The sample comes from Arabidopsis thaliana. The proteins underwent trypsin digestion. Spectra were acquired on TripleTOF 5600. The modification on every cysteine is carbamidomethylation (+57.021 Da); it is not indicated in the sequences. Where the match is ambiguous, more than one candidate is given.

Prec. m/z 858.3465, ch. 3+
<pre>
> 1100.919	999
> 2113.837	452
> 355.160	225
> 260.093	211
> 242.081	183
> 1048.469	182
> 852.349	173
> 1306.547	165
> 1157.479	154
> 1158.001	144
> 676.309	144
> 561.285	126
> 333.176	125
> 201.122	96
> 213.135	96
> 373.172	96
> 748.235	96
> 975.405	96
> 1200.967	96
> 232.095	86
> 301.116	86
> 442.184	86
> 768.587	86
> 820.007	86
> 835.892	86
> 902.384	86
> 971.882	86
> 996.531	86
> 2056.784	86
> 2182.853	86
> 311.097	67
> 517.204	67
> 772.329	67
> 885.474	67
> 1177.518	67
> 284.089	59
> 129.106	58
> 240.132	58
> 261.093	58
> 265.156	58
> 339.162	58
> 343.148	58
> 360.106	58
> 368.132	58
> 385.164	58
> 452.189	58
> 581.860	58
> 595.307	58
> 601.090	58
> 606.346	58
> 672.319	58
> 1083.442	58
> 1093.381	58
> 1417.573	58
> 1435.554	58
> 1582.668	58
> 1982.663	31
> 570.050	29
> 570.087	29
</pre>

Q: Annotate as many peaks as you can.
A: 333.176 = y3 +GEK; 561.285 = y5 +LD; 676.309 = y6 +D; 1048.469 = y9 +KED; 1177.518 = y10 +E; 1306.547 = y11 +E; 1582.668 = y13 +FE; 2056.784 = y17; 2113.837 = y18 +G; 1100.919 = y19^2+ +S; 1157.479 = y20^2+ +L; 1200.967 = y21^2+ +S; 373.172 = b4; 902.384 = y8-18; 452.189 = y8-17^2+; 1417.573 = y12-18; 2182.853 = y19-18; 242.081 = b3-18; 355.160 = b4-18; 442.184 = b5-18; 232.095 = a3; 852.349 = parent-18^3+; 201.122 = internal-SL

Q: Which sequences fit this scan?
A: DGSLSGDDDEFEEEKEDDLDGEK
Certainty: 99%